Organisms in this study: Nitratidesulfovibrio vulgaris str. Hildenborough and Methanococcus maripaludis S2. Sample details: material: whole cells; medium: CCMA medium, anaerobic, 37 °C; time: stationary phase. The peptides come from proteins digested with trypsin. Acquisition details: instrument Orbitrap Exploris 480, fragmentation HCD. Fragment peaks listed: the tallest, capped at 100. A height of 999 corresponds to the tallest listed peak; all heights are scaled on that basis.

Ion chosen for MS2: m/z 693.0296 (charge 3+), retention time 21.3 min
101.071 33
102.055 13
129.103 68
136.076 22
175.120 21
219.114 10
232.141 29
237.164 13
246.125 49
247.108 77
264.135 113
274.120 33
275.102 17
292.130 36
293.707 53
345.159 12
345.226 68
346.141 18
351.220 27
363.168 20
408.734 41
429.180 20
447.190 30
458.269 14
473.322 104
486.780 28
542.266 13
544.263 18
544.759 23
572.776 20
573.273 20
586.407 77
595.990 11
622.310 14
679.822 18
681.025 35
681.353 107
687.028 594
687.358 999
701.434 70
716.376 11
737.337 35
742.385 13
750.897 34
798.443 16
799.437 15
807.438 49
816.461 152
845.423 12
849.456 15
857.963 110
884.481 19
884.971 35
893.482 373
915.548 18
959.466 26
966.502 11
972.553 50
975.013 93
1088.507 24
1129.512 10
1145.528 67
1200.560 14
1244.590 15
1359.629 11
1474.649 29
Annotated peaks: 175.120 (y1 +R), 232.141 (y2 +G), 345.226 (y3 +L), 473.322 (y4 +K), 237.164 (y4++), 586.407 (y5 +I), 293.707 (y5++), 701.434 (y6 +D), 351.220 (y6++), 816.461 (y7 +D), 408.734 (y7++), 458.269 (y8++ +V), 972.553 (y9 +G), 486.780 (y9++), 750.897 (y13++), 807.438 (y14++ +I), 857.963 (y15++ +T), 893.482 (y16++ +A), 595.990 (y16+++), 975.013 (y17++ +Y), 292.130 (b2 +QY), 363.168 (b3 +A), 798.443 (y7-H2O), 799.437 (y7-NH3), 742.385 (y13-NH3++), 849.456 (y15-NH3++), 884.481 (y16-H2O++), 884.971 (y16-NH3++), 966.502 (y17-NH3++), 274.120 (b2-H2O), 275.102 (b2-NH3), 345.159 (b3-H2O), 346.141 (b3-NH3), 447.190 (b4-NH3), 716.376 (b6-NH3), 845.423 (b7-NH3), 959.466 (b8-NH3), 1088.507 (b9-NH3), 544.263 (b9-H2O++), 544.759 (b9-NH3++), 1145.528 (b10-NH3), 572.776 (b10-H2O++), 573.273 (b10-NH3++), 1244.590 (b11-NH3), 622.310 (b11-H2O++), 1359.629 (b12-NH3), 679.822 (b12-H2O++), 1474.649 (b13-NH3), 737.337 (b13-H2O++), 101.071 (a1), 264.135 (a2), 687.028 (precursor-H2O+++), 687.358 (precursor-NH3+++), 102.055 (imm. E), 136.076 (imm. Y)
Candidates, best first:
1) QYATIRENEGVDDIKLGR: firm, 99%
Molecular formula: C88H145N27O31
Monoisotopic mass: 2076.0600 Da
Mass error: +3.4 ppm
Matched intensity: 90%
Cleavages seen: 14 of 17
Species: Nitratidesulfovibrio vulgaris
Neutral mass: 2076.067 Da